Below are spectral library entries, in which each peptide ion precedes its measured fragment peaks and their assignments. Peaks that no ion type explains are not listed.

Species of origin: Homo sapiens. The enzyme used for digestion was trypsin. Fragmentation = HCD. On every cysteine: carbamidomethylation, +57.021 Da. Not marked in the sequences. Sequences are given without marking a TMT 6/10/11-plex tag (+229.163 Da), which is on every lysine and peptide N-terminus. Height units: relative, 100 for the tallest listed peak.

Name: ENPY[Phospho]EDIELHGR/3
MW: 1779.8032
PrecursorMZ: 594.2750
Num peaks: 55
102.06 6 immonium E
110.07 14 immonium H
112.09 2 immonium R-NH3
136.08 1 immonium Y
158.09 3 y1-NH3
175.12 12 y1
185.10 8 y3(2+)
195.09 3 HG internal
201.12 5 DI-CO internal
215.11 1 y2-NH3
215.14 3 IE-CO internal
216.04 7 immonium Y(ph)
223.16 2 LH-CO internal
227.07 2 ED-H2O internal
229.12 2 DI internal
230.17 10 tag ion
232.14 14 y2
241.65 3 y4(2+)
243.13 2 IE internal
245.08 2 ED internal
251.15 4 LH internal
297.16 3 y5-H2O(2+)
313.09 7 PY[Phospho]-CO internal
331.22 3 a1
341.09 6 PY[Phospho] internal
352.17 5 y3-NH3
358.16 1 EDI internal
359.21 18 b1
362.18 1 ELH-H2O internal
362.71 1 y6(2+)
369.20 20 y3
380.19 3 ELH internal
445.26 10 a2
455.25 2 b2-H2O
456.23 3 b2-NH3
465.26 1 y4-NH3
470.13 5 PY[Phospho]E internal
473.26 100 b2
482.28 22 y4
570.31 3 b3
585.16 6 PY[Phospho]ED internal
611.33 25 y5
654.78 1 y10(2+)
655.29 2 y10(2+) iso1
724.41 8 y6
785.34 2 a4
813.34 6 b4
821.42 1 y7-H2O
839.44 9 y7
914.39 2 a5
942.38 3 b5
950.47 3 y8-H2O
968.48 7 y8
969.48 7 y8 iso1
1057.41 15 b6
Probability: 0.99

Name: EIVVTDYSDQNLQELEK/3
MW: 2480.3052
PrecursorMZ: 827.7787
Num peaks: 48
101.07 25 immonium Q
102.06 5 immonium E
136.08 100 immonium Y
200.14 10 NL-CO internal
203.07 14 SD internal
217.08 6 TD internal
228.13 6 NL internal
230.11 5 QE-CO internal
230.17 76 tag ion
240.10 5 QE-H2O internal
242.15 7 LQ internal
243.11 8 QN internal
244.09 11 DQ internal
251.10 13 YS internal
258.11 10 QE internal
279.10 4 DY internal
313.11 6 SDQ-H2O internal
331.12 7 SDQ internal
331.22 4 a1
348.12 4 DYS-H2O internal
356.19 5 QNL internal
359.21 22 b1
366.13 5 DYS internal
371.19 4 LQE internal
376.28 85 y1
429.25 9 y5-H2O(2+)
444.30 5 a2
472.30 31 b2
487.31 7 y2-H2O
505.32 67 y2
543.37 6 a3
571.37 67 b3
618.40 55 y3
670.43 56 b4
729.44 8 y4-H2O
747.45 49 y4
753.47 5 b5-H2O
771.48 20 b5
857.49 5 y5-H2O
858.48 18 y5-NH3
868.50 5 b6-H2O
875.50 37 y5
886.51 82 b6
988.59 11 y6
1021.58 4 a7
1049.57 23 b7
1136.61 9 b8
1251.63 18 b9
Probability: 0.99

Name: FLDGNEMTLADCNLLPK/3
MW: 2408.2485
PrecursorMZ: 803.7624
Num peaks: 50
102.06 7 immonium E
104.05 13 immonium M
120.08 4 immonium F
133.04 6 immonium C(cam)
159.08 1 AD-CO internal
185.13 2 LA internal
187.07 2 AD internal
187.14 3 TL-CO internal
197.13 1 TL-H2O internal
200.14 2 NL-CO internal
215.09 4 MT-H2O internal
215.14 3 TL internal
228.13 2 NL internal
230.17 22 tag ion
233.10 1 MT internal
237.17 3 y2(2+)
275.08 7 CN internal
276.07 5 DC internal
300.16 2 LAD internal
347.10 1 ADC internal
349.24 1 a1
376.28 21 y1
377.24 5 b1
388.17 3 CNL internal
390.11 4 DCN internal
401.20 1 TLAD internal
461.14 2 ADCN internal
473.33 100 y2
490.32 4 b2
503.19 3 DCNL internal
568.40 1 y3-H2O
586.41 16 y3
605.35 13 b3
662.37 4 b4
699.50 3 y4
748.42 1 a5
776.41 11 b5
813.54 2 y5
877.46 4 a6
905.46 25 b6
1008.50 2 y16-NH3(2+)
1036.50 11 b7
1088.60 1 y7
1109.55 1 a8
1119.54 11 b8-H2O
1137.55 11 b8
1232.62 2 b9-H2O
1250.63 5 b9
1321.67 3 b10
1436.70 3 b11
Probability: 0.99